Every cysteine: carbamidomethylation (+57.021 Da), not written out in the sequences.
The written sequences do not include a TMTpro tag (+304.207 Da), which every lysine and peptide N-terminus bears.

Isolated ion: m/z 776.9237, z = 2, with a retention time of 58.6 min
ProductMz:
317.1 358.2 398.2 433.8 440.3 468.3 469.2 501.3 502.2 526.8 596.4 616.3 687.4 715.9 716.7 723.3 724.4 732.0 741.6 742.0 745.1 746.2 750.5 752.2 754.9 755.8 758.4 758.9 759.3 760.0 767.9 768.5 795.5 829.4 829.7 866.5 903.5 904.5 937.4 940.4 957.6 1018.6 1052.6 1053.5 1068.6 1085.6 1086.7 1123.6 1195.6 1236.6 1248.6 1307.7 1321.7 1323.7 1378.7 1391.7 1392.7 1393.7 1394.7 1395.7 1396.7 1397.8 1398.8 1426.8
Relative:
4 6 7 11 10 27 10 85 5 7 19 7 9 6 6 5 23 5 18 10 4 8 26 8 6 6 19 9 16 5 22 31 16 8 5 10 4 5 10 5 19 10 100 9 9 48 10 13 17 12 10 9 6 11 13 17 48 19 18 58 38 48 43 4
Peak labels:
317.1 y3 +AAR
501.3 y5 +AI
616.3 y6 +D
687.4 y7 +A
758.4 y8 +A
829.4 y9 +A
957.6 y10 +Q
1085.6 y11 +Q
468.3 b1 +Y
596.4 b2 +Q
724.4 b3 +Q
795.5 b4 +A
866.5 b5 +A
937.4 b6 +A
1052.6 b7 +D
1123.6 b8 +A
1236.6 b9 +I
1307.7 b10 +A
1378.7 b11 +A
940.4 y10-NH3
1068.6 y11-NH3
440.3 a1
767.9 p-H2O^2
469.2 b1 iso1
502.2 y5 iso1
1053.5 b7 iso1
1086.7 y11 iso1
Best candidate: YQQAAADAIAAR
P(correct): 99%
Molecular formula: C61[13C]7H110N18[15N]2O21
Calculated mass: 1551.8330 Da
Precursor error: -0.1 ppm
Intensity explained: 49%
Bonds covered: 11 of 11
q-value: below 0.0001
Protein match: Uncharacterized protein (KY5_2807, A0A291Q8L1)
Residues: 414-425
Taxon: Streptomyces formicae

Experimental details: Species: Streptomyces formicae. Sample details: material: whole-cell biomass; medium: SFM agar; time: 5 days growth. The peptides result from digestion with trypsin. Acquired on Orbitrap Eclipse with CID. Fragment tolerance: 0.5 m/z.